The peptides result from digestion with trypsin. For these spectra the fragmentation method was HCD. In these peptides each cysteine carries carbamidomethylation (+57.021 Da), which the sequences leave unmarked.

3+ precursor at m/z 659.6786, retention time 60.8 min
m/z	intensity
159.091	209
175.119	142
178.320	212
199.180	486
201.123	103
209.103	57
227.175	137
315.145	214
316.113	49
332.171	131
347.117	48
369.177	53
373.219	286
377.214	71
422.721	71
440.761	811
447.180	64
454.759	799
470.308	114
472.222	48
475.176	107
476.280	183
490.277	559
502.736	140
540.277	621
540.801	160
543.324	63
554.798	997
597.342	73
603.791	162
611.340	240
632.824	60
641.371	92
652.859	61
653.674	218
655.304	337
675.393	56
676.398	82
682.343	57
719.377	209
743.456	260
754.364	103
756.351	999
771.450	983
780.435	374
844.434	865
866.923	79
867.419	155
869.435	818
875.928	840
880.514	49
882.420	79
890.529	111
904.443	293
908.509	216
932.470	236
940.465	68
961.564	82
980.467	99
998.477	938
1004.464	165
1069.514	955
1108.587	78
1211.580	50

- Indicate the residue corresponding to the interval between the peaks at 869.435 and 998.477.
  With a residue mass of 129.043, glutamate (E) matches the gap of 129.042.

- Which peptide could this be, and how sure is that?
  {"LISRPGFHAELTDYTTR": "99%"}

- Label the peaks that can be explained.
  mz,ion
175.119,y1
377.214,y3
540.277,y4
655.304,y5
756.351,y6
869.435,y7
998.477,y8
1069.514,y9
603.791,y10++
754.364,y13++
875.928,y15++
932.470,y16++
227.175,b2
470.308,b4
771.450,b7
908.509,b8
454.759,b8++
490.277,b9++
1108.587,b10
554.798,b10++
611.340,b11++
719.377,b13++
980.467,y8-H2O
866.923,y15-H2O++
867.419,y15-NH3++
652.859,b12-H2O++
199.180,a2
743.456,a7
880.514,a8
653.674,precursor-H2O+++
201.123,internal IS
209.103,internal HA

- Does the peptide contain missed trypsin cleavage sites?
  It has none.

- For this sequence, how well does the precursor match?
  Expected m/z 659.6778; deviation +1.2 ppm.

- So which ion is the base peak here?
  What appears at m/z 756.351 is y6, namely the last 6 residues (TDYTTR), charge 1+.